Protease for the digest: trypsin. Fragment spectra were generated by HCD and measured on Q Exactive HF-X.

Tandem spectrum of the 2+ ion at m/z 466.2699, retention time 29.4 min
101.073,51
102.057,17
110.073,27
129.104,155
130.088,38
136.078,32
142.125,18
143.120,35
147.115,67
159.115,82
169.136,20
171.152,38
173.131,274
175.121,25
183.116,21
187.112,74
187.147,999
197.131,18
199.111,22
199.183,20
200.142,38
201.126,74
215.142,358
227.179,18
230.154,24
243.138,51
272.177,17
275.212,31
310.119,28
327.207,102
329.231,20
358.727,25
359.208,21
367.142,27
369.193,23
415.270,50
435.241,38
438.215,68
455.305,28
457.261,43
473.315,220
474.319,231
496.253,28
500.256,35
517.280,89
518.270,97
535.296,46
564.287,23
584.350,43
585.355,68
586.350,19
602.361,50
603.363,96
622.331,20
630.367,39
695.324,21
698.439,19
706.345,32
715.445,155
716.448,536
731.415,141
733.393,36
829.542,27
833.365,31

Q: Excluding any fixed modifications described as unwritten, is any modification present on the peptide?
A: No, none to report.

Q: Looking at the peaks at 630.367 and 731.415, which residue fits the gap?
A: Here the gap is 101.048, a match for threonine (T) with its residue mass of 101.048.

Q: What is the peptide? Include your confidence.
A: SLTINQQK
How sure: almost certain, 98%

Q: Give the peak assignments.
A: immonium Q 101.073; y1-18 129.104; y1-17 130.088; y1 147.115; a2 173.131; b2-18 183.116; b2 201.126; p-18^2 457.261; y4-17 500.256; y4 517.280; y5 630.367; y6 731.415

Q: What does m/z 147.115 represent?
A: m/z 147.115: y1, the last residue (K), charge 1+.

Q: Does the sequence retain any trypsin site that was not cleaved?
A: There are none.

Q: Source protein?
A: Uncharacterized protein (RAK27_14725, A0AAW9K6T1, Carnobacterium maltaromaticum), residues 64 to 71.